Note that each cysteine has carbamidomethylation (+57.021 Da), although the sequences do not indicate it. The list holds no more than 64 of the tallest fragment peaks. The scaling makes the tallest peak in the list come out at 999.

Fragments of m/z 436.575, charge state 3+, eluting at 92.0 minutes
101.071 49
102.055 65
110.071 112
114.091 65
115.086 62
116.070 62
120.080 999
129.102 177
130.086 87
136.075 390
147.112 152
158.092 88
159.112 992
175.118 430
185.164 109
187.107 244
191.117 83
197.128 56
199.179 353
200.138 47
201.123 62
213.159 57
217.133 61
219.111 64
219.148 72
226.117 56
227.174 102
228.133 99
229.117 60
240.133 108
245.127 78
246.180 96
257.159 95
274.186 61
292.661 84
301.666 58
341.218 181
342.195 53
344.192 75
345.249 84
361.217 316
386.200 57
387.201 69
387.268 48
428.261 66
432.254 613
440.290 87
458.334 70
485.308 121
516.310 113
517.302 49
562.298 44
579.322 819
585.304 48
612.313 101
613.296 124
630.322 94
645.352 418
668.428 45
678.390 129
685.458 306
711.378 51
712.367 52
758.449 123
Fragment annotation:
ion	m/z
a1	101.071
E immonium	102.055
b2-18^2+	120.080
y1-17	158.092
int. SV-28	159.112
y1	175.118
int. SV	187.107
int. FA-28	191.117
int. PF-28	217.133
int. FA	219.111
b2-17	240.133
int. PF	245.127
b2	257.159
y2	274.186
y3-17	344.192
y3	361.217
b3	386.200
y4	432.254
y5-17	562.298
y5	579.322
b5-18	612.313
b5-17	613.296
b5	630.322
y6	678.390
b6-18	711.378
b6-17	712.367
Best match: QKEPFVFASVR
Confidence: 0.99
Chemical formula: C61H94N16O16
Monoisotopic mass: 1306.7034 Da
Backbone bonds with an ion: 8 of 10
Species: Mus musculus
Observed mass: 1306.703 Da

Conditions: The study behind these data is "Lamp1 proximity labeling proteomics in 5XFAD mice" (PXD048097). The sample is from Mus musculus. Experimental condition: treatment: proximity labeling with Lamp1 bait. Proteins were proteolysed with trypsin. Spectra were recorded on Q Exactive using HCD fragmentation.